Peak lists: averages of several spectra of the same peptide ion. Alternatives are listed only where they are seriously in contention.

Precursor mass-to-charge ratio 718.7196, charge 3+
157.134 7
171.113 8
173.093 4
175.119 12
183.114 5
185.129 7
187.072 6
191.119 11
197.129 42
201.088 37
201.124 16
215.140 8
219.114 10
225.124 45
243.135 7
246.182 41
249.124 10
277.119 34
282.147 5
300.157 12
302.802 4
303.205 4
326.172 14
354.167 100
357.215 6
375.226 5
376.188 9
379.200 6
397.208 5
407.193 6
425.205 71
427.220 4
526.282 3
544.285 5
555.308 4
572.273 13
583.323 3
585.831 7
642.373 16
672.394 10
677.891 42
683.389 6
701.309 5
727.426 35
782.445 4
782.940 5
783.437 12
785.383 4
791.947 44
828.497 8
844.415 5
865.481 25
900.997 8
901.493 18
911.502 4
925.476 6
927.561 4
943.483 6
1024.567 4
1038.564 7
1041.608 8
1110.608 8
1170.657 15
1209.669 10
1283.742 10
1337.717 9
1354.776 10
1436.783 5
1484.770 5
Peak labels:
* 246.182 = y2
* 375.226 = y3
* 672.394 = y6
* 828.497 = y7
* 927.561 = y8
* 1041.608 = y9
* 1170.657 = y10
* 585.831 = y10^2+
* 1283.742 = y11
* 642.373 = y11^2+
* 1354.776 = y12
* 677.891 = y12^2+
* 727.426 = y13^2+
* 791.947 = y14^2+
* 865.481 = y15^2+
* 900.997 = y16^2+
* 225.124 = b2
* 354.167 = b3
* 425.205 = b4
* 572.273 = b5
* 357.215 = y3-H2O
* 782.940 = y14-H2O^2+
* 783.437 = y14-NH3^2+
* 407.193 = b4-H2O
* 197.129 = a2
* 326.172 = a3
* 397.208 = a4
* 544.285 = a5
* 157.134 = int(AL-CO)
* 171.113 = int(VA)
* 173.093 = int(EA-CO)
* 183.114 = int(TV-H2O)
* 185.129 = int(AL)
* 191.119 = int(AF-CO)
* 201.088 = int(EA)
* 201.124 = int(TV)
* 215.140 = int(LE-CO)
* 219.114 = int(AF)
* 243.135 = int(LE)
* 249.124 = int(FE-CO)
* 277.119 = int(FE)
* 282.147 = int(EVA-H2O)
* 300.157 = int(EVA)
* 376.188 = int(FEV)
* 427.220 = int(PTVE)
* 526.282 = int(PTVEV)
* 901.493 = y16^2+ isotope
First choice: E(pyro)LEAFEVALENVRPTVEVK
Confidence: 99%
Competing matches: n/a
Modifications: cyclisation to pyroglutamate on E1; Elemental formula: C97H156N24O31; Theoretical neutral mass: 2153.1368 Da; Bond coverage: 14 of 18

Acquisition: The biological source of the sample is Escherichia coli. Ions fragmented via HCD.